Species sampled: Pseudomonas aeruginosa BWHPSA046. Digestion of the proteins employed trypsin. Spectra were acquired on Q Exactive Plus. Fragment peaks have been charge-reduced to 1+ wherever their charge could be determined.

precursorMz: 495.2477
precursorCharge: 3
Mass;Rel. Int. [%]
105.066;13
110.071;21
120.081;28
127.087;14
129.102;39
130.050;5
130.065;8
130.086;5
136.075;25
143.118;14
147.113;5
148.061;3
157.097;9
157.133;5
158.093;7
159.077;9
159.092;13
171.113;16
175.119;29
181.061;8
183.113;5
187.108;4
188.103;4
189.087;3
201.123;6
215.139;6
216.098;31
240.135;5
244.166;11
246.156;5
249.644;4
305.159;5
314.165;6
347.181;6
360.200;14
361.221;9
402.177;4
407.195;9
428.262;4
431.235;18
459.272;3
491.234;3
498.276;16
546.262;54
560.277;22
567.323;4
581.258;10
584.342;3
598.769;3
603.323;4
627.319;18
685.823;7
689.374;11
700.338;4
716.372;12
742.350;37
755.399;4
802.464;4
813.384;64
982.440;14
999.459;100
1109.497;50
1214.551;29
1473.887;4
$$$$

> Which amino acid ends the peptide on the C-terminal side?
It is arginine (R).

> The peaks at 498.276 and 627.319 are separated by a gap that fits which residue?
The spacing of 129.043 matches glutamate (E), whose residue mass is 129.043.

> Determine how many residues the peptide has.
Peptide length = 13 residues.

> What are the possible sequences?
#1 LGVSQWADEHSVR [99%]

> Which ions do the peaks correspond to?
175.119,y1
361.221,y3
498.276,y4
249.644,y4(2+)
627.319,y5
314.165,y5(2+)
742.350,y6
813.384,y7
407.195,y7(2+)
999.459,y8
1214.551,y10
685.823,y12(2+)
171.113,b2
158.093,y1-NH3
305.159,y5-H2O(2+)
982.440,y8-NH3
491.234,y8-H2O(2+)
1109.497,y9-H2O
598.769,y10-H2O(2+)
143.118,a2
129.102,int(GV-CO)
157.097,int(GV)
187.108,int(VS)
188.103,int(SQ-CO)
216.098,int(SQ)
402.177,int(SQW)
110.071,immonium H
159.092,immonium W

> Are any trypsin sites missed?
Count: 0.

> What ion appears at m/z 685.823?
m/z 685.823 is due to y12(2+), that is, the last 12 residues (GVSQWADEHSVR), charge 2+.

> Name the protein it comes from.
NAD(P)-dependent oxidoreductase (CAZ10_32405, A0A1Y3LCU1), residues 236 to 248; number of other genes with the same peptide: 5.